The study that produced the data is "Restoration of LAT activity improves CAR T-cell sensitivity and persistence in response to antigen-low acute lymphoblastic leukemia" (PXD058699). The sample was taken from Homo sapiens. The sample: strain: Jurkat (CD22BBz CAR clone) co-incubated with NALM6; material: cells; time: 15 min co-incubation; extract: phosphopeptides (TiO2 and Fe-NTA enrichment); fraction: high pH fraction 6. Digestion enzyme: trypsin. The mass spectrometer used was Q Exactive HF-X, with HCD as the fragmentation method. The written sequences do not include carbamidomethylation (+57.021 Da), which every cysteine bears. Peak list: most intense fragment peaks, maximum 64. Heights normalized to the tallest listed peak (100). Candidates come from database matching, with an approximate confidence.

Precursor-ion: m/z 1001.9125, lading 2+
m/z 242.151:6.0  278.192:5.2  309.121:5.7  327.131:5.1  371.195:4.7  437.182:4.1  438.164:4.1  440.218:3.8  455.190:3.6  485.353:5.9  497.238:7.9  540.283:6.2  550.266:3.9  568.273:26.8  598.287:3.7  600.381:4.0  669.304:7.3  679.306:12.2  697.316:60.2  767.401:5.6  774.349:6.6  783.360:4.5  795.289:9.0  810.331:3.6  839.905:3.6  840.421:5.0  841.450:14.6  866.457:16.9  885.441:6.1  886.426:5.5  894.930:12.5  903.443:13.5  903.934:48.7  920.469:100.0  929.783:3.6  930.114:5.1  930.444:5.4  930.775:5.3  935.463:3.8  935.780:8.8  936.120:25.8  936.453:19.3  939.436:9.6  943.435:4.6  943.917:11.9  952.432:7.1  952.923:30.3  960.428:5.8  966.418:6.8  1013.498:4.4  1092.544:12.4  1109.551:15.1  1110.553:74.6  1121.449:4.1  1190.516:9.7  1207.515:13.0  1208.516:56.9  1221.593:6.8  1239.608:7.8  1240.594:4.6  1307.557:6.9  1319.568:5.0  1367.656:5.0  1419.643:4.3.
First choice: AGLES[Phospho]GAEPGDGDS[Phospho]DTTK[Label:2H(4)]K[Label:2H(4)] - 99%
Modifications: phosphorylation on S5, phosphorylation on S14, a SILAC label on K18 and a SILAC label on K19 | Calculated mass: 2001.8057 Da | Intensity explained: 44% | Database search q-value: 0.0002 | From protein: H/ACA ribonucleoprotein complex subunit DKC1 (DKC1, O60832) | Stretches of unproven order: A1-L3, S5-E8, P9-D11, G12-S14, T16-K19
Fragment assignments:
485.353  y4
600.381  y5
939.436  y8
1208.516  y11
242.151  b3
371.195  b4
795.289  b8
841.450  y8-H3PO4
1013.498  y10-H3PO4
1110.553  y11-H3PO4
1190.516  y11-H2O
1239.608  y12-H3PO4
1319.568  y12-H2O
1367.656  y14-H3PO4
440.218  b5-H3PO4
497.238  b6-H3PO4
568.273  b7-H3PO4
697.316  b8-H3PO4
966.418  b11-H3PO4
952.923  prec-H3PO4++
327.131  PGDG internal